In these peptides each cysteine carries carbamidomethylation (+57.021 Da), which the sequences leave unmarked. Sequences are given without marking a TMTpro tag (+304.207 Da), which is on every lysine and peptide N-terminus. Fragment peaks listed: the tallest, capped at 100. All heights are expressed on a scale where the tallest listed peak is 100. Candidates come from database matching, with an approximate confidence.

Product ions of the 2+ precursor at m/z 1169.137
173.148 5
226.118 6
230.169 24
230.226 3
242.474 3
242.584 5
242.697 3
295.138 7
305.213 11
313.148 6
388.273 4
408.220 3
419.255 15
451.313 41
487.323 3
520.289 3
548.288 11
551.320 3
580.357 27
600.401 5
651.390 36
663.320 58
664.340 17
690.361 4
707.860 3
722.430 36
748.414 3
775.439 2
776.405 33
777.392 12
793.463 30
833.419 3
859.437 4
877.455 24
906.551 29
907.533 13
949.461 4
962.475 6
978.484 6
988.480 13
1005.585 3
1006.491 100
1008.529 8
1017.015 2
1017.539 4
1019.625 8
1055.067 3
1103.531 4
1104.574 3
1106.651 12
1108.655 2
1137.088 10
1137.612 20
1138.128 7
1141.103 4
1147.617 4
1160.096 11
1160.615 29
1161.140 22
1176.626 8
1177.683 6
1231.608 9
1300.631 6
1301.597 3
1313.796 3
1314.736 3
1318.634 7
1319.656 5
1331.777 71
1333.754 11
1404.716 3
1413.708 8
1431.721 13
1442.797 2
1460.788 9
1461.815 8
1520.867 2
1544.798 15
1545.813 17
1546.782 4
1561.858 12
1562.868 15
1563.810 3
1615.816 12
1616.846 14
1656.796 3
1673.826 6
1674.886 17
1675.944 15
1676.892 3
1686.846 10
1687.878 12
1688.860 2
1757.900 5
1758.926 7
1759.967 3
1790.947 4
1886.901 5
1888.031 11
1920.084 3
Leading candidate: NEDITEPQSILAAAEK (confidence 99%)
PTMs: only the fixed ones | Chemical formula: C89[13C]14H171N21[15N]4O35 | Calculated mass: 2336.2721 Da | Intensity explained: 66% | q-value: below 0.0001 | Source protein: Glutathione S-transferase kappa 1 (GSTK1, Q9Y2Q3) | Neutral mass: 2336.259 Da | Residues whose order the peaks leave open: none
Peak labels:
* 451.313 = y1
* 580.357 = y2
* 651.390 = y3
* 722.430 = y4
* 793.463 = y5
* 906.551 = y6
* 1019.625 = y7
* 1106.651 = y8
* 1331.777 = y10
* 1460.788 = y11
* 1561.858 = y12
* 419.255 = b1
* 548.288 = b2
* 663.320 = b3
* 776.405 = b4
* 877.455 = b5
* 1006.491 = b6
* 1103.531 = b7
* 1231.608 = b8
* 1318.634 = b9
* 1431.721 = b10
* 1544.798 = b11
* 1615.816 = b12
* 1686.846 = b13
* 1757.900 = b14
* 1314.736 = y10-NH3
* 1442.797 = y11-H2O
* 859.437 = b5-H2O
* 988.480 = b6-H2O
* 1300.631 = b9-H2O
* 1301.597 = b9-NH3
* 1413.708 = b10-H2O
* 748.414 = a4
* 1160.615 = p-NH3++
* 226.118 = PQ internal
* 295.138 = PQS-H2O internal
* 313.148 = PQS internal
* 305.213 = intact tag
* 1545.813 = b11 iso1
* 1562.868 = y12 iso1

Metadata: Organisms in this study: Homo sapiens and Bos taurus. Conditions of this sample: strain: Expi293; material: cell line tryptic peptides; treatment: Tris quench. The protein sample was treated with trypsin for digestion. Which instrument and fragmentation? Orbitrap Ascend and HCD.